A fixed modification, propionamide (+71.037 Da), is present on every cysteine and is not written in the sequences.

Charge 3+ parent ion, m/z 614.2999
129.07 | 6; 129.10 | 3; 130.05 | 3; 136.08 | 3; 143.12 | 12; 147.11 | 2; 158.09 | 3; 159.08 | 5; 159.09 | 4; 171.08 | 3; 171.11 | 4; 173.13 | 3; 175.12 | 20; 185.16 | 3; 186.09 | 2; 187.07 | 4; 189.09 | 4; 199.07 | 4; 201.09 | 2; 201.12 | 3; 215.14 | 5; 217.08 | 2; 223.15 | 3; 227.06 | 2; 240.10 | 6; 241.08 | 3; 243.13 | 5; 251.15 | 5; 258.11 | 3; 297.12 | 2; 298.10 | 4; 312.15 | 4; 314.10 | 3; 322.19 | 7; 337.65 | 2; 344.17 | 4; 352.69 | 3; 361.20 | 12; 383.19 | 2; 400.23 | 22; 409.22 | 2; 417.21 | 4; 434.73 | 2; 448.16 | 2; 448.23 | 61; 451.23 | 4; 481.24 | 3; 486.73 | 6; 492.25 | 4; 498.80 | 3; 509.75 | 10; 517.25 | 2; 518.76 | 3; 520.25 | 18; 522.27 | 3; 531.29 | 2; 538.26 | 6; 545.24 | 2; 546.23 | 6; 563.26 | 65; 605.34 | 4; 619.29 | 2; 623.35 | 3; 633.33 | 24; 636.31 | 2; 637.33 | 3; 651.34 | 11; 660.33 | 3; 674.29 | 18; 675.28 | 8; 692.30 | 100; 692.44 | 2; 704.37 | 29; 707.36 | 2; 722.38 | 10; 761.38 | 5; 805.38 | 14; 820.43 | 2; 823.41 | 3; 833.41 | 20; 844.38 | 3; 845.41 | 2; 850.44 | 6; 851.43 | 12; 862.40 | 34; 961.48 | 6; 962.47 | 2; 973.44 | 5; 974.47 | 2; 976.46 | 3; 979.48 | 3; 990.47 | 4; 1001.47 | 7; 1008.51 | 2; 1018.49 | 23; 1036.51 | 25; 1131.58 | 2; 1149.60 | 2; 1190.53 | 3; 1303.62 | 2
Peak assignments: 175.12 (y1), 361.20 (y2), 448.23 (y3), 563.26 (y4), 692.30 (y5), 805.38 (y6), 862.40 (y7), 990.47 (y8), 1190.53 (y10), 1303.62 (y11), 217.08 (b2), 538.26 (b5), 651.34 (b6), 722.38 (b7), 851.43 (b8), 979.48 (b9), 1036.51 (b10), 518.76 (b10++), 1149.60 (b11), 158.09 (y1-NH3), 344.17 (y2-NH3), 545.24 (y4-H2O), 546.23 (y4-NH3), 674.29 (y5-H2O), 675.28 (y5-NH3), 337.65 (y5-H2O++), 844.38 (y7-H2O), 973.44 (y8-NH3), 486.73 (y8-H2O++), 199.07 (b2-H2O), 312.15 (b3-H2O), 383.19 (b4-H2O), 520.25 (b5-H2O), 633.33 (b6-H2O), 704.37 (b7-H2O), 352.69 (b7-H2O++), 833.41 (b8-H2O), 417.21 (b8-H2O++), 961.48 (b9-H2O), 962.47 (b9-NH3), 481.24 (b9-H2O++), 1018.49 (b10-H2O), 509.75 (b10-H2O++), 1131.58 (b11-H2O), 189.09 (a2), 623.35 (a6), 1008.51 (a10), 143.12 (int. GL-CO), 171.11 (int. GL), 173.13 (int. SL-CO), 186.09 (int. QG), 201.09 (int. AE), 201.12 (int. SL), 215.14 (int. LE-CO), 223.15 (int. HL-CO), 240.10 (int. EQ-H2O), 243.13 (int. LE), 251.15 (int. HL), 258.11 (int. EQ), 322.19 (int. LAH), 409.22 (int. SLAH), 451.23 (int. HLAE), 159.09 (imm. W)
Top candidate: ESLAHLAEQGLEN[Deamidated]SWR (0.99)
Error: +1.5 ppm
Explained intensity: 83%
Cleavages seen: 12 of 15
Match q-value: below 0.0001
Measured neutral mass: 1839.878 Da

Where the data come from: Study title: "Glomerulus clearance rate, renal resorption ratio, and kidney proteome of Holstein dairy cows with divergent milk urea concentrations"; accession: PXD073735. The sample was taken from Bos taurus. Sample conditions: strain: German Holstein; material: kidney cortex and medulla; medium: total mixed ration, 15% crude protein. Proteins were digested with trypsin. These spectra were measured on Q Exactive HF.